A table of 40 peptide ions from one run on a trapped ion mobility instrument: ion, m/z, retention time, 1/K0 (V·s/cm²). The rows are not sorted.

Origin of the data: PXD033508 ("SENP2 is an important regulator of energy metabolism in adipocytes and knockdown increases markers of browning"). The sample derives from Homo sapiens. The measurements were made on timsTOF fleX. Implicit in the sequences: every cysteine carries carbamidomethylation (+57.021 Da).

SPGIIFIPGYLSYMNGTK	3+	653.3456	75.7	0.898
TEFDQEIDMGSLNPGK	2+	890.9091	41.0	1.058
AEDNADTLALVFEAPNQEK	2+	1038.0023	54.5	1.150
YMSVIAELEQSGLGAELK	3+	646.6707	78.7	0.883
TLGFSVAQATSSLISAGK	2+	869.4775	61.9	1.134
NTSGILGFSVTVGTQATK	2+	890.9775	51.2	1.184
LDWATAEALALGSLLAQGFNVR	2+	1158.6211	81.6	1.250
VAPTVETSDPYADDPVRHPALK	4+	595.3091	21.2	0.866
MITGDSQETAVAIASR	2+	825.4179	24.9	1.029
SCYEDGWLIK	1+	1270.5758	39.7	1.540
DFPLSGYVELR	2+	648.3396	57.4	0.934
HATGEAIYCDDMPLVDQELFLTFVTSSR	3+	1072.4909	79.8	1.042
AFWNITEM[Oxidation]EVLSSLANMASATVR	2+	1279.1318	80.9	1.315
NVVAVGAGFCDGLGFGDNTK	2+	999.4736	49.2	1.131
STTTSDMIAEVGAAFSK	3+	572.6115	64.4	0.842
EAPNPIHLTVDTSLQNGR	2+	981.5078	32.7	1.129
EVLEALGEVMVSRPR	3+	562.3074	49.4	0.883
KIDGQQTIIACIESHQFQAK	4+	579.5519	43.9	0.804
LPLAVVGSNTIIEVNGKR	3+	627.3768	43.0	0.889
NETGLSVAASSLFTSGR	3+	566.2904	49.9	0.898
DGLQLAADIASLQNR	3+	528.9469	61.7	0.770
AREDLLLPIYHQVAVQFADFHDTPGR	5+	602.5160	69.8	0.853
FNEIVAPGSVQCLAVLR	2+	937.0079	55.1	1.120
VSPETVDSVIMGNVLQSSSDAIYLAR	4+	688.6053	79.7	0.932
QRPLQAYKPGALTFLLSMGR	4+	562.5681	61.6	0.852
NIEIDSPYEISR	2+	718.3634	34.3	0.963
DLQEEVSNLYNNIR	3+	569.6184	66.3	0.825
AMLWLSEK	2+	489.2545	41.2	0.800
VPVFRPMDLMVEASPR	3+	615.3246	54.9	0.861
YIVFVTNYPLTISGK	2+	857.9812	60.7	1.092
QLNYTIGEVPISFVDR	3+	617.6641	61.4	0.881
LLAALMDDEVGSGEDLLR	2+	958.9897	64.4	1.114
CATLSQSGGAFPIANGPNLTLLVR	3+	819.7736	67.9	0.941
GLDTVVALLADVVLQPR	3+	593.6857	81.8	0.912
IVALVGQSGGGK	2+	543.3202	12.0	0.837
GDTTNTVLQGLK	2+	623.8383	26.7	0.930
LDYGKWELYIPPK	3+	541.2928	48.8	0.774
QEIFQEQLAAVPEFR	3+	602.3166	55.8	0.849
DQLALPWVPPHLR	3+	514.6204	55.1	0.761
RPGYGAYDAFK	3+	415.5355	16.9	0.701